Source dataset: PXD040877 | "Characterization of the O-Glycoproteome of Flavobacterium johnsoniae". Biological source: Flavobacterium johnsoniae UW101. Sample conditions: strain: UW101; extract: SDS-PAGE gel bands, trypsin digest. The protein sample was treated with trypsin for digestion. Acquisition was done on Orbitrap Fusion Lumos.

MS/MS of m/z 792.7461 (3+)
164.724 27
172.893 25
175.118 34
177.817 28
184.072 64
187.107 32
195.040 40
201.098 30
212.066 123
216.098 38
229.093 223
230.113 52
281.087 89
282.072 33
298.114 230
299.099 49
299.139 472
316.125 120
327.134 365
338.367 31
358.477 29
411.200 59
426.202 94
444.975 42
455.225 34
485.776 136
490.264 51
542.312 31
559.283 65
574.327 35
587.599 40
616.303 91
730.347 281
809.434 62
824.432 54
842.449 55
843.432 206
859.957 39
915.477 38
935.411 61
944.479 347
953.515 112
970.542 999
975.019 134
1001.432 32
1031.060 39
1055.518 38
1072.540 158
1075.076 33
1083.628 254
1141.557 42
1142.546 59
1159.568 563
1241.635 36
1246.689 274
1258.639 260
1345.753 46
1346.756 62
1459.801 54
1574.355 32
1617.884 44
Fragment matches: 201.098 [a2] | 212.066 [b2-17] | 216.098 [int TN] | 229.093 [b2] | 230.113 [int TQ] | 298.114 [b3-18] | 299.099 [b3-17] | 316.125 [b3] | 411.200 [b4-18] | 485.776 [y8^2] | 490.264 [int NVYL] | 542.312 [y9^2] | 809.434 [y14^2] | 859.957 [y15^2] | 915.477 [y16-17^2] | 953.515 [y8-17] | 970.542 [y8] | 1031.060 [y18^2] | 1083.628 [y9] | 1246.689 [y10] | 1345.753 [y11] | 1346.756 [y11 iso1] | 1459.801 [y12] | 1617.884 [y14]
Rank 1: NNSITQTGTNVYLPQNSQLRK
How sure: fairly confident
Modified residues: none | Calculated mass: 2375.2193 Da | Precursor error: -1.2 ppm | Matched intensity: 44% | Bonds covered: 9 of 20 | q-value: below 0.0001 | Source protein: Endonuclease/exonuclease/phosphatase (Fjoh_0074, A5FNW0) | Location: 169-189 | Neutral mass: 2375.216 Da | Residues the ladder does not order: I4-Q6, G8-T9, P14-K21